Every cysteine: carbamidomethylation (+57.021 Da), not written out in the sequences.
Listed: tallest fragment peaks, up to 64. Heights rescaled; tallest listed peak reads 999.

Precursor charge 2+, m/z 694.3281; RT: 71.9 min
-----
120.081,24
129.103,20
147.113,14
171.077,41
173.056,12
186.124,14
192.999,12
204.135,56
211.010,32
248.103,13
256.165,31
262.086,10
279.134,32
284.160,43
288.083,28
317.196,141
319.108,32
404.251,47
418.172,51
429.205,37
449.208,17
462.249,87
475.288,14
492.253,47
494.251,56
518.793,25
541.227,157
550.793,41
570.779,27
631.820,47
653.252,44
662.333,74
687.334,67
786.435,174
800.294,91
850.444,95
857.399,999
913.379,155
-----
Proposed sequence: (carb)-EDLHDM(ox)LASLGK
Reliability: fairly confident
Modifications: carbamylation on the N-terminus and oxidation on M6 | Chemical formula: C57H94N16O22S | Error: -2.4 ppm | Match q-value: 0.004 | Neutral mass: 1386.642 Da
Peak labels: 147.113 = y1 +K | 204.135 = y2 +G | 404.251 = y4 +SL | 475.288 = y5 +A | 850.444 = y8 +DM(ox)L | 494.251 = y9++ +H | 550.793 = y10++ +L | 173.056 = b1 +(carb)-E | 288.083 = b2 +D | 653.252 = b5 +LHD | 800.294 = b6 +M(ox) | 913.379 = b7 +L | 129.103 = y1-H2O | 186.124 = y2-H2O | 786.435 = y8-CH4SO | 462.249 = y9-CH4SO++ | 518.793 = y10-CH4SO++ | 662.333 = precursor-CH4SO++

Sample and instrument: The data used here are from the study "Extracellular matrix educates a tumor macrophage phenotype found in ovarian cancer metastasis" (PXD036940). The sample was obtained from Homo sapiens. Sample conditions: clinical group: ovarian cancer metastasis; extract: ECM enrichment, urea solubilization, trypsin digest. Enzyme: trypsin. Source instrument: Q Exactive.